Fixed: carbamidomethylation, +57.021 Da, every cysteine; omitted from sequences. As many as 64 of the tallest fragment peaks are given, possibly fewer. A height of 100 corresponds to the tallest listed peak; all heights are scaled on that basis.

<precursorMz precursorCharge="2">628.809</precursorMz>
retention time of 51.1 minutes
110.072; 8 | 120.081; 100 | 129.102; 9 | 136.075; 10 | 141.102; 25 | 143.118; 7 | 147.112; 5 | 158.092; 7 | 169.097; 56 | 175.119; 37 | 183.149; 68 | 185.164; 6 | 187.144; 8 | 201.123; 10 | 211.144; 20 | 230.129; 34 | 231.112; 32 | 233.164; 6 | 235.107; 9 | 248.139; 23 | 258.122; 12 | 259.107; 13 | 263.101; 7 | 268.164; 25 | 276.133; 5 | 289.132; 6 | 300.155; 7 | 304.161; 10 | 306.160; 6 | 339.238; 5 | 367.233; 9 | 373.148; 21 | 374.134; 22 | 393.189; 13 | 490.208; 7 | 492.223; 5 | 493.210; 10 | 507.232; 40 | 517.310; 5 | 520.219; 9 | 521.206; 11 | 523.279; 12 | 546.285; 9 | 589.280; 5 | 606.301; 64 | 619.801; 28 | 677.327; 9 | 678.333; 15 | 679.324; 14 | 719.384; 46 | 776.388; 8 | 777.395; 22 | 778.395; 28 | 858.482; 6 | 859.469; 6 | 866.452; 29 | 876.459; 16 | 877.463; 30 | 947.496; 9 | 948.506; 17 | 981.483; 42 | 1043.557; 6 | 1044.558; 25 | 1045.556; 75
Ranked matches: {"QFDFLVNSMR": "99%"}
Modified residues: none; Elemental formula: C56H85N15O16S; Monoisotopic mass: 1255.6019 Da; Matched intensity: 45%; Backbone bonds with an ion: 8 of 9; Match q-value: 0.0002; Residues the ladder does not order: Q1-F2
Fragment annotation: 120.08 -> immonium F; 158.09 -> y1-NH3; 175.12 -> y1; 235.11 -> int. FD-CO; 248.14 -> a2; 258.12 -> b2-H2O; 259.11 -> b2-NH3; 263.10 -> int. FD; 276.13 -> b2; 289.13 -> y2-NH3; 306.16 -> y2; 373.15 -> b3-H2O; 374.13 -> b3-NH3; 393.19 -> y3; 490.21 -> y4-NH3; 507.23 -> y4; 520.22 -> b4-H2O; 521.21 -> b4-NH3; 589.28 -> y5-NH3; 606.30 -> y5; 619.80 -> precursor-H2O++; 719.38 -> y6; 866.45 -> y7; 981.48 -> y8

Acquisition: Proteolytic enzyme: trypsin. Peptides were fragmented with HCD and the spectra were recorded on Q Exactive.